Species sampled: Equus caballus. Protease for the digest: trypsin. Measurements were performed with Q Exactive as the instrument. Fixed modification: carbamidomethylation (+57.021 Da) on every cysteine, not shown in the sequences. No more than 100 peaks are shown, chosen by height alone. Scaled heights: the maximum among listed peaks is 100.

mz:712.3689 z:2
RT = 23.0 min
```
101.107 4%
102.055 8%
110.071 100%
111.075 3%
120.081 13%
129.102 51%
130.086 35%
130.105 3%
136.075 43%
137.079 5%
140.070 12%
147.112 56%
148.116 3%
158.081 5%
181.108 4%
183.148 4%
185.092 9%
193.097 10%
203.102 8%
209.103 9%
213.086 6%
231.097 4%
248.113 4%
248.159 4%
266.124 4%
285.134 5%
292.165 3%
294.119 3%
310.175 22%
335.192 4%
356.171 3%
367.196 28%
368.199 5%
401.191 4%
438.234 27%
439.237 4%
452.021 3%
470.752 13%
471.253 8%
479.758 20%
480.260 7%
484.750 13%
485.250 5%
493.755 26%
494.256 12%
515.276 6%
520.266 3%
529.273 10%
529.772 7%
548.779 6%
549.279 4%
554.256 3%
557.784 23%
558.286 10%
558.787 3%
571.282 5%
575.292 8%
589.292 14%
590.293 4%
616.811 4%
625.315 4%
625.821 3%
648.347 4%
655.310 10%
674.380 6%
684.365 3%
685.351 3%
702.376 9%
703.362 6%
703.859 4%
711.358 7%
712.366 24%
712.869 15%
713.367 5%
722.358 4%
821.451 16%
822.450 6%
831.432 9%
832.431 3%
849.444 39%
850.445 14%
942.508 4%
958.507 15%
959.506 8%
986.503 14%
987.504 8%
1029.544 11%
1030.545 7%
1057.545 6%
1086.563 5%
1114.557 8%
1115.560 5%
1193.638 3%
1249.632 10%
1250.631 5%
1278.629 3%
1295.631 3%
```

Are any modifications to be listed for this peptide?
Negative.

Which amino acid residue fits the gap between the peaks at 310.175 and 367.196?
The two peaks differ by 57.021; this matches glycine (G), residue mass 57.021.

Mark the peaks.
101.107,immonium K
102.055,a1
110.071,immonium H
111.075,immonium H isotope
120.081,immonium F
129.102,y1-18
130.086,y1-17
130.105,y1-18 isotope
136.075,immonium Y
137.079,immonium Y isotope
147.112,y1
148.116,y1 isotope
181.108,internal-HA-28
203.102,a2
209.103,internal-HA
213.086,b2-18
231.097,b2
266.124,internal-HAG
285.134,internal-FH
292.165,y2-18
310.175,y2
356.171,internal-FHA
367.196,y3
368.199,y3 isotope
438.234,y4
439.237,y4 isotope
484.750,b8-18^2+
485.250,b8-18^2+ isotope
493.755,b8^2+
494.256,b8^2+ isotope
520.266,b9-18^2+
529.273,b9^2+
529.772,b9^2+ isotope
548.779,b10-18^2+
549.279,b10-18^2+ isotope
557.784,b10^2+
558.286,b10^2+ isotope
558.787,b10^2+ 2nd isotope
571.282,b5-18
575.292,y5
589.292,b5
590.293,b5 isotope
674.380,a6
684.365,b6-18
685.351,b6-17
702.376,b6
703.362,p-18^2+
703.859,p-18^2+ isotope
712.366,p^2+
712.869,p^2+ isotope
713.367,p^2+ 2nd isotope
722.358,y6
821.451,a7
822.450,a7 isotope
831.432,b7-18
832.431,b7-18 isotope
849.444,b7
850.445,b7 isotope
958.507,a8
959.506,a8 isotope
986.503,b8
987.504,b8 isotope
1029.544,a9
1030.545,a9 isotope
1057.545,b9
1086.563,a10
1114.557,b10
1115.560,b10 isotope
1193.638,y10

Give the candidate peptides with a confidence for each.
ETTTRLFHAGYK (99%)